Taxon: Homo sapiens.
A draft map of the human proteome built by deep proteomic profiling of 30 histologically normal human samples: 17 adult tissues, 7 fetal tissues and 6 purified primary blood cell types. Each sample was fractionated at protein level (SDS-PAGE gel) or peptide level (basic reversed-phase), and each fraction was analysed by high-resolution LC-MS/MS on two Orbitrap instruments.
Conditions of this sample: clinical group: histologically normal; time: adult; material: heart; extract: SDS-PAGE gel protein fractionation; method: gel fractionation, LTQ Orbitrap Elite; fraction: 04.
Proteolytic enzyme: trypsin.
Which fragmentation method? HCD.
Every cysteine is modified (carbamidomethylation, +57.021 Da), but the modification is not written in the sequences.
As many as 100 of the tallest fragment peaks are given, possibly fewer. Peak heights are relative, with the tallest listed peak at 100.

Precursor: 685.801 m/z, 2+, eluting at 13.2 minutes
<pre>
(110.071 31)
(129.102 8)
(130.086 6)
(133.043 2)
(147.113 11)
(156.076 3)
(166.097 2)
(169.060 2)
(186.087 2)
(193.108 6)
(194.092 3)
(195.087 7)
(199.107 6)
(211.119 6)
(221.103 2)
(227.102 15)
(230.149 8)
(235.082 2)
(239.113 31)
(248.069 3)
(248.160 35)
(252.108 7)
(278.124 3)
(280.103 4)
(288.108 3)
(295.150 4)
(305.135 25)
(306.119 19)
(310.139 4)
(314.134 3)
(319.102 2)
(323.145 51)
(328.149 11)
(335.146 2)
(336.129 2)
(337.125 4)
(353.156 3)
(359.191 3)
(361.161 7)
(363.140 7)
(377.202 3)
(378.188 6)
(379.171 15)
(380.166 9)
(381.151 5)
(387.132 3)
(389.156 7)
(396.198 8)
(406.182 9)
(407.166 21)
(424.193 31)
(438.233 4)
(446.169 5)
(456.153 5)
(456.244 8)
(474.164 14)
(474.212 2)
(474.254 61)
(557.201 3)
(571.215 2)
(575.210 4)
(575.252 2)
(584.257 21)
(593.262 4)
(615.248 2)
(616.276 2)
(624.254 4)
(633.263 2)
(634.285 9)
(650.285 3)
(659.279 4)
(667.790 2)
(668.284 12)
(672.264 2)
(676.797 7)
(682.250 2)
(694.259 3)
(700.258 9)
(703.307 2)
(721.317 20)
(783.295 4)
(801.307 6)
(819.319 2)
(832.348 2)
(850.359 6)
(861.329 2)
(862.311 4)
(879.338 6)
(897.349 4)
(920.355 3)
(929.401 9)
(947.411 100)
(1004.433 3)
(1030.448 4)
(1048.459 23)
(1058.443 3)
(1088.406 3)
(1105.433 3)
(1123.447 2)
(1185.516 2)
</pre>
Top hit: ANHTPESCPETK, probability 90%
Modifications: only the fixed ones
Calculated monoisotopic mass: 1369.5932 Da
Explained intensity: 80%
Protein's organism: Homo sapiens
Precursor neutral mass: 1369.587 Da
Assignments: {"947.41": "y8", "474.25": "y4", "323.15": "b3", "248.16": "y2", "110.07": "immonium H", "424.19": "b4", "239.11": "int. HT", "305.14": "b3-18", "1048.46": "y9", "407.17": "b4-17", "584.26": "y10-18^2+", "721.32": "y6", "306.12": "b3-17", "227.10": "int. PE", "474.16": "int. PESC", "147.11": "y1", "328.15": "int. TPE", "634.29": "y5", "406.18": "b4-18", "929.40": "y8-18", "700.26": "int. PESCPE", "129.10": "y1-18", "456.24": "y4-18", "396.20": "a4", "230.15": "y2-18", "361.16": "y6^2+", "676.80": "precursor-18^2+", "252.11": "int. NH", "850.36": "y7", "130.09": "y1-17", "199.11": "int. TP", "879.34": "b8-18", "211.12": "int. HT-28", "1030.45": "y9-18", "897.35": "b8", "295.15": "a3", "593.26": "y10^2+", "310.14": "int. TPE-18", "353.16": "int. NHT", "359.19": "y3-18", "248.07": "int. SC", "387.13": "int. CPE", "1105.43": "b10-18", "650.29": "b6", "314.13": "int. PES", "377.20": "y3", "474.21": "y8^2+", "169.06": "b2-17", "186.09": "b2", "1185.52": "y10", "133.04": "immonium C(cam)", "335.15": "int. NHT-18", "1123.45": "b10", "832.35": "y7-18", "616.28": "y5-18", "221.10": "int. HT-18", "633.26": "b6-17", "571.22": "int. PESCP", "703.31": "y6-18"}